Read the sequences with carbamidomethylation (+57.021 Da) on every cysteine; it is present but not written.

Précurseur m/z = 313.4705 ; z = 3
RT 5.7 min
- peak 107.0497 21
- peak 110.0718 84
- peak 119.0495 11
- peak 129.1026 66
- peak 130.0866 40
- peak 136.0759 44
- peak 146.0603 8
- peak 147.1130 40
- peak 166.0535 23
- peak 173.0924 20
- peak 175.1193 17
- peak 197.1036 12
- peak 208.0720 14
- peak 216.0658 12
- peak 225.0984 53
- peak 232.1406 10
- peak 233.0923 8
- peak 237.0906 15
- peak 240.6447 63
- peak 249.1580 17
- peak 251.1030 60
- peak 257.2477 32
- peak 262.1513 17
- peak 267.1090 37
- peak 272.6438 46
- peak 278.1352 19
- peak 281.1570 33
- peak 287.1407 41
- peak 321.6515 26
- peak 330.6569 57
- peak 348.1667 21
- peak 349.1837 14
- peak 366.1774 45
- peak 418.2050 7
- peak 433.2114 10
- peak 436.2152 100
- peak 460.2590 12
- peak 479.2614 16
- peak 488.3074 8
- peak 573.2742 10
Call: DYSHSSSR (confidence 99%)
Modified residues: none
Molecular formula: C37H55N13O16
Calculated monoisotopic mass: 937.3890 Da
Mass error: +0.7 ppm
Explained intensity: 47%
Backbone bonds with an ion: 6 of 7
Order not shown by the fragments: D1-Y2
What each peak is: y_1 +R = 175.1193; y_2 +S = 262.1513; y_3 +S = 349.1837; y_4 +S = 436.2152; y_5 +H = 573.2742; y_5++ = 287.1407; y_6++ +S = 330.6569; y_4-H2O = 418.2050; y_5-H2O++ = 278.1352; y_6-H2O++ = 321.6515; a_2 = 251.1030; int SH-CO = 197.1036; int SH = 225.0984; imm H = 110.0718; imm Y = 136.0759

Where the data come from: The sample material stems from Mus musculus. The sample: material: brain hemisphere dissociated cells; genotype: wild type (R6/2 littermate); treatment: UV cross-linked (254 nm); extract: oligo(dT) pull-down of RNA-bound peptides; method: Q Exactive HF, C18 nanoLC, DDA. Peptides were generated by digestion with trypsin. Fragmentation was carried out by HCD.